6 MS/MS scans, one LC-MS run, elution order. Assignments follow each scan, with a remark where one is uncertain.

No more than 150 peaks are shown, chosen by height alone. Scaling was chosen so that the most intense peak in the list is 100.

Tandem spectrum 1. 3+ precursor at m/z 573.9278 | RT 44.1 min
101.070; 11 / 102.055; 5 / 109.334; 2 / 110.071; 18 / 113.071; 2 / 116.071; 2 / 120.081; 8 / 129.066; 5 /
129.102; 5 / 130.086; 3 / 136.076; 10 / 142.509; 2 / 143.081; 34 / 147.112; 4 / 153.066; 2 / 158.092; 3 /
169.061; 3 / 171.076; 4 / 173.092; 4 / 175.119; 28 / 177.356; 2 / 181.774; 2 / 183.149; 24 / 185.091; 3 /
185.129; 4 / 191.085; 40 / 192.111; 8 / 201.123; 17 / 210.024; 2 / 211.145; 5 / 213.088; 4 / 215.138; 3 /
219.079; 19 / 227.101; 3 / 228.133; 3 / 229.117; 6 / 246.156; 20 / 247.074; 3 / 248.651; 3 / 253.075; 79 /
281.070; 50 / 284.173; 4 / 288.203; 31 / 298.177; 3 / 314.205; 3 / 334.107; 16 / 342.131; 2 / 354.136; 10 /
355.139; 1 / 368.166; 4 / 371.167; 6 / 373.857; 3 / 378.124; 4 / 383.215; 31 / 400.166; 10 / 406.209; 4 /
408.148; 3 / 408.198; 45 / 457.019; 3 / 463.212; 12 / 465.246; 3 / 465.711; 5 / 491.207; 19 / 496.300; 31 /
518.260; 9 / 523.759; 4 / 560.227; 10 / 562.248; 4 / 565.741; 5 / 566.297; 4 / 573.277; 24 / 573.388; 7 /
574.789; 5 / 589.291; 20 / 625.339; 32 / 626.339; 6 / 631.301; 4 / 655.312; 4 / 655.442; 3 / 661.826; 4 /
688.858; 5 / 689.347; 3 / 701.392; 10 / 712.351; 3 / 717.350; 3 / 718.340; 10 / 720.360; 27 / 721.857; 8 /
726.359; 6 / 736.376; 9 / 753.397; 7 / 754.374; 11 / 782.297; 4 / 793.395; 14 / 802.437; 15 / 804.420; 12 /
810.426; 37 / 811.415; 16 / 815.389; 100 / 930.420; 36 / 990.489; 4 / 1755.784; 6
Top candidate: C(pyrocam)HPISM(ox)GQGQEIHAR
Certainty: 75%
Annotation:
m/z 101.070: imm Q
m/z 102.055: imm E
m/z 110.071: imm H
m/z 158.092: y1-NH3
m/z 175.119: y1
m/z 192.111: y3++
m/z 246.156: y2
m/z 248.651: y4++
m/z 253.075: a2
m/z 281.070: b2
m/z 298.177: internal-PIS
m/z 354.136: b6-H2O++
m/z 371.167: internal-GQGQ
m/z 378.124: b3
m/z 383.215: y3
m/z 463.212: a4
m/z 491.207: b4
m/z 496.300: y4
m/z 560.227: b5-H2O
m/z 625.339: y5
m/z 626.339: y5 isotope
m/z 720.360: y13++
m/z 736.376: y6-NH3
m/z 753.397: y6
m/z 782.297: b7
m/z 793.395: y7-NH3
m/z 810.426: y7

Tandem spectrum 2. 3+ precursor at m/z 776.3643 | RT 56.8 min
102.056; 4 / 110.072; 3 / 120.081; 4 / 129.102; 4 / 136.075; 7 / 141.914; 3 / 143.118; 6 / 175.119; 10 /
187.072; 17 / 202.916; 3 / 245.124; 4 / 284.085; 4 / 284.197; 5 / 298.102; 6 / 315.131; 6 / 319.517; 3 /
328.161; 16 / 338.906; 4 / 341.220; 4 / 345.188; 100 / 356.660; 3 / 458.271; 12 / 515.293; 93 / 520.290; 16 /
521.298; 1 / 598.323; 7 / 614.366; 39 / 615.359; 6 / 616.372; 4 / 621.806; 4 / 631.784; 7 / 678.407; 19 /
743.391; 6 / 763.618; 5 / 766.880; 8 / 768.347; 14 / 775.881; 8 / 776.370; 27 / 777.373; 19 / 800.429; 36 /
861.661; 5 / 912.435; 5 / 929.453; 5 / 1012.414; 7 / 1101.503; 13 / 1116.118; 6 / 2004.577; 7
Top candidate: GLIGEQGEQGEQGDEGEVGIP(ox)GR
Certainty: 75%
Annotation:
m/z 102.056: imm E
m/z 143.118: a2
m/z 175.119: y1
m/z 187.072: internal-GE
m/z 284.197: b3
m/z 315.131: internal-GEQ
m/z 328.161: y3-NH3
m/z 341.220: b4
m/z 345.188: y3
m/z 458.271: y4
m/z 515.293: y5
m/z 598.323: b6
m/z 614.366: y6
m/z 743.391: y7
m/z 800.429: y8
m/z 912.435: b9
m/z 929.453: y9
m/z 1101.503: y11

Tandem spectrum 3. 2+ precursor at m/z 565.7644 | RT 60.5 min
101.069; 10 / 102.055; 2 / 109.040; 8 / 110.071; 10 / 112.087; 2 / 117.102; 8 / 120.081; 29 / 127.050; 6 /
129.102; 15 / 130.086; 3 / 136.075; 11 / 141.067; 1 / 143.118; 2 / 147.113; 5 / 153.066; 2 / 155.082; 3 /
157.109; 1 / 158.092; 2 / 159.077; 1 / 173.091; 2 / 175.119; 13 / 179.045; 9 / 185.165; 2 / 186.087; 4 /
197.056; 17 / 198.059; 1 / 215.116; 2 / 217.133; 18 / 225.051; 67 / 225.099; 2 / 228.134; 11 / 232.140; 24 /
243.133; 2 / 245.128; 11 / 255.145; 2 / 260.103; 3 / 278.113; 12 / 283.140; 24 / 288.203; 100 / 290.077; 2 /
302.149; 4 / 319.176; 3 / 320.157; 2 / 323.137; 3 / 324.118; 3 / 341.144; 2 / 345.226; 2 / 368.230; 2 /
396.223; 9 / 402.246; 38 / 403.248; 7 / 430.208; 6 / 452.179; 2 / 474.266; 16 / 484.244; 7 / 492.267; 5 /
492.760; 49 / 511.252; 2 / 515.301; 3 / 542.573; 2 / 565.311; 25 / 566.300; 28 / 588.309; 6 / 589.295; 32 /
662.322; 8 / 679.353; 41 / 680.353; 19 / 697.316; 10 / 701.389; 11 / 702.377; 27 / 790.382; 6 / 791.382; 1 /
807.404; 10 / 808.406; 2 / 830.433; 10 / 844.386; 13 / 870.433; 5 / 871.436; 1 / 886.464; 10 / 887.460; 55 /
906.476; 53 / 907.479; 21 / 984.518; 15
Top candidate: SDVQNYGIGR, carrying a sodium ion in place of a proton (+21.982 Da) at an undetermined site
Certainty: 90%
Annotation:
m/z 112.087: imm R-NH3
m/z 136.075: imm Y
m/z 157.109: y1-H2O
m/z 158.092: y1-NH3
m/z 175.119: y1
m/z 197.056: a2
m/z 198.059: a2 isotope
m/z 215.116: y2-NH3
m/z 225.051: b2
m/z 228.134: internal-GIG
m/z 232.140: y2
m/z 324.118: b3
m/z 345.226: y3
m/z 402.246: y4
m/z 403.248: y4 isotope
m/z 452.179: b4
m/z 662.322: y6-NH3
m/z 679.353: y6
m/z 680.353: y6 isotope
m/z 790.382: y7-NH3
m/z 791.382: y7-NH3 isotope
m/z 807.404: y7
m/z 808.406: y7 isotope
m/z 906.476: y8
m/z 907.479: y8 isotope

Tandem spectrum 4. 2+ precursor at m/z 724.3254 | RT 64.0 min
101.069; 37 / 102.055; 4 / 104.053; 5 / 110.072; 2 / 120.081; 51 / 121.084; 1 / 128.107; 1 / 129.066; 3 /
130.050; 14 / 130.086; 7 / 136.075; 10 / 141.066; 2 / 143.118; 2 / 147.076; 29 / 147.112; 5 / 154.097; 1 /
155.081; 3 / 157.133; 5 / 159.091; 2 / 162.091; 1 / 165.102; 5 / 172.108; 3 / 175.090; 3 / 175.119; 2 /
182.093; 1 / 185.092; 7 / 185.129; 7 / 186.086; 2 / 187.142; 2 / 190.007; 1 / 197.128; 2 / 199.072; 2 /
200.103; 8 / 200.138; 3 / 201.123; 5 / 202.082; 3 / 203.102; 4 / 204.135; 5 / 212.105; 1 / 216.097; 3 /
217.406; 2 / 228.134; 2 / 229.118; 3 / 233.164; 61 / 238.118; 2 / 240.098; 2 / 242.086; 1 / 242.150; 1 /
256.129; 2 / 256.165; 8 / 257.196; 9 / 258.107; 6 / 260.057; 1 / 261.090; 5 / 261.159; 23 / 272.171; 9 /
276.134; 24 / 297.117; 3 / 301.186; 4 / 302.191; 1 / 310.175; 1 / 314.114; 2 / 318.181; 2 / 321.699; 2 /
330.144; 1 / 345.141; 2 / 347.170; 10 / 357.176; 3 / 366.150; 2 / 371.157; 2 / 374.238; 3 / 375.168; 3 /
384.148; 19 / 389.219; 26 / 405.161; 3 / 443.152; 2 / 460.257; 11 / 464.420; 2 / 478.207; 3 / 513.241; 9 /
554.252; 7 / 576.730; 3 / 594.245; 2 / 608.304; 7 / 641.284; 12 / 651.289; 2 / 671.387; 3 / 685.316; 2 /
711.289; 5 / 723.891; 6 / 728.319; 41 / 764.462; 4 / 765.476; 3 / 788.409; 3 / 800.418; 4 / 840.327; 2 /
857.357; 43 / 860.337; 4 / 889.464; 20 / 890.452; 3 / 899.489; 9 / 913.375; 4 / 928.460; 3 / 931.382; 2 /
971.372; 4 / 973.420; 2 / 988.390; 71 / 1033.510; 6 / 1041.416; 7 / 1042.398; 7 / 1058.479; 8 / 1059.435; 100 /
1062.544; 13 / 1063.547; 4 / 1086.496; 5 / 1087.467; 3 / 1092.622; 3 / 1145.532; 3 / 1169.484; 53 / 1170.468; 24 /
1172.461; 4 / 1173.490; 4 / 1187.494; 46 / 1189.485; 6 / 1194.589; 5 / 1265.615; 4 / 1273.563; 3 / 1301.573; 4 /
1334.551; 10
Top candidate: unknown

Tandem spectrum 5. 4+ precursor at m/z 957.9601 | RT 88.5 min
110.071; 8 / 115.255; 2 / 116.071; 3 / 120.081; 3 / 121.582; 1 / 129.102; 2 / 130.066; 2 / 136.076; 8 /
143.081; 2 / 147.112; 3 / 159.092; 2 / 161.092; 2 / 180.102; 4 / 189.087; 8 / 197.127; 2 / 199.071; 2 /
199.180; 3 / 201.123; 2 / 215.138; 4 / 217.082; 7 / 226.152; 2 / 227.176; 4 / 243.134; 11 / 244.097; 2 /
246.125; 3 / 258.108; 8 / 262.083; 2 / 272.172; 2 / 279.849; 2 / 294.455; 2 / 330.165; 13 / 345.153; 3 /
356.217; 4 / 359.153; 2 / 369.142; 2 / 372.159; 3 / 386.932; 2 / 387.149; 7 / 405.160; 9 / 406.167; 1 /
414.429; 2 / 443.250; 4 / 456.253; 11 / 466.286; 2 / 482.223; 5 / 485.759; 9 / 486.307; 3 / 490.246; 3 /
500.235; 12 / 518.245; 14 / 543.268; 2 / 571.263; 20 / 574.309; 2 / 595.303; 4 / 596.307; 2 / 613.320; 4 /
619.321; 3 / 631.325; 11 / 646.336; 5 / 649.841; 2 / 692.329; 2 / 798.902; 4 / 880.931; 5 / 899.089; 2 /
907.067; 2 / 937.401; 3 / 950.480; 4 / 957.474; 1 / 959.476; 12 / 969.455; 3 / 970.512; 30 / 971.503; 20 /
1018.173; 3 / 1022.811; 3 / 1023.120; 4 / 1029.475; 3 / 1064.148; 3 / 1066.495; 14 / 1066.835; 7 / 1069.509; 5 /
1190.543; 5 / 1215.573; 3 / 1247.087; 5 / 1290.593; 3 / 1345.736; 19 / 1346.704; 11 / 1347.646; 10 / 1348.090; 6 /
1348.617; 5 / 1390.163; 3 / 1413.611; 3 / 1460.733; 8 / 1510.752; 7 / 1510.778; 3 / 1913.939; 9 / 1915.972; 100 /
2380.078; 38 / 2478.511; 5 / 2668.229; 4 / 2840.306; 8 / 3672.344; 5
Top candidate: STSELIIELM(ox)NSINESLHEC(cam)PDSQLPNIC(cam)PNKK picked at isotope +2
Certainty: 70%
Next best: STSELIIELM(ox)N(deam)SINESLHEC(cam)PDSQLPNIC(cam)PNKK picked at isotope +1 (confidence 20%)
The 1 Da shift has two readings: isotope or deamidation.
From protein: Glutamate dehydrogenase (bb8, Q9VCN3)
Annotation, assuming the first:
m/z 110.071: imm H
m/z 129.102: y1-H2O
m/z 147.112: y1
m/z 161.092: a2
m/z 189.087: b2
m/z 258.108: b3-H2O
m/z 330.165: internal-SEL
m/z 356.217: internal-ELI
m/z 387.149: b4-H2O
m/z 405.160: b4
m/z 406.167: b4 isotope
m/z 443.250: internal-SELI
m/z 485.759: y8++
m/z 486.307: y4
m/z 490.246: a5
m/z 500.235: b5-H2O
m/z 518.245: b5
m/z 613.320: b6-H2O
m/z 631.325: b6
m/z 646.336: y5
m/z 649.841: y11++
m/z 970.512: y8
m/z 1190.543: y20++
m/z 1247.087: y21++
m/z 1290.593: y22++
m/z 1347.646: y23++
m/z 1510.778: y13
m/z 2380.078: y20
m/z 2840.306: b25-NH3

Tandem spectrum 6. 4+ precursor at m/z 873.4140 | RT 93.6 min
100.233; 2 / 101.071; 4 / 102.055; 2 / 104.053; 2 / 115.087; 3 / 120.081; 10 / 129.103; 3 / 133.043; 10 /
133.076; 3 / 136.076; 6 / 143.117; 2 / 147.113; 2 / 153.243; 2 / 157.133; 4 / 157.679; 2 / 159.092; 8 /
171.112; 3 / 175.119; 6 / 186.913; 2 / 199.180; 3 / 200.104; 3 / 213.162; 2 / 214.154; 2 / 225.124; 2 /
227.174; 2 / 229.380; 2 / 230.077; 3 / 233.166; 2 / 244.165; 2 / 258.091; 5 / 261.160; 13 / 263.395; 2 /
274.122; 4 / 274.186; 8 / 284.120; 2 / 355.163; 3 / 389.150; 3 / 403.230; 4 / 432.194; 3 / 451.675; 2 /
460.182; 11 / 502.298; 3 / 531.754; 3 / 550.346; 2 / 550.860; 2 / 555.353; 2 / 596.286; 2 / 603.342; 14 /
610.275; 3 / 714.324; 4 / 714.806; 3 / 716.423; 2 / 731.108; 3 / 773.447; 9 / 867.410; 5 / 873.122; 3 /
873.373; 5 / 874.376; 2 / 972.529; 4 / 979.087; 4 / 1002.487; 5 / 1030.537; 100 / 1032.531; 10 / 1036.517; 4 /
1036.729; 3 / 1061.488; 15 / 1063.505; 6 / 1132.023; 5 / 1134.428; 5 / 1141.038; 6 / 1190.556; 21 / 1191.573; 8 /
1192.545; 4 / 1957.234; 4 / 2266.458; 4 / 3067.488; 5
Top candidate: LC(cam)DAPANC(cam)MTPTIVAQAAVDSLC(cam)PC(cam)GITVEVR picked at isotope +1
Certainty: 90%
Chemical formula: C144H241N41O49S5
Backbone bonds with an ion: 13 of 31
From protein: Cytosol aminopeptidase (S-Lap3, Q961W5)
Annotation:
m/z 101.071: imm Q
m/z 102.055: imm E
m/z 104.053: imm M
m/z 133.043: imm C(cam)
m/z 143.117: internal-VA-CO
m/z 171.112: internal-VA
m/z 175.119: y1
m/z 200.104: internal-AQ
m/z 258.091: internal-C(cam)P
m/z 274.122: b2
m/z 274.186: y2
m/z 355.163: internal-DAPA
m/z 389.150: b3
m/z 403.230: y3
m/z 460.182: b4
m/z 502.298: y4
m/z 603.342: y5
m/z 610.275: b6-H2O
m/z 716.423: y6
m/z 773.447: y7
m/z 1030.537: y9
m/z 1134.428: b10
m/z 1190.556: y10

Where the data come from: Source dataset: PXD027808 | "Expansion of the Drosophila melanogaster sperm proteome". Species: Drosophila melanogaster. Recorded for this sample: strain: w1118; material: sperm from seminal vesicles; time: 7 days old; medium: cornmeal medium. The peptides come from proteins digested with trypsin. Note that the instrument was Q Exactive.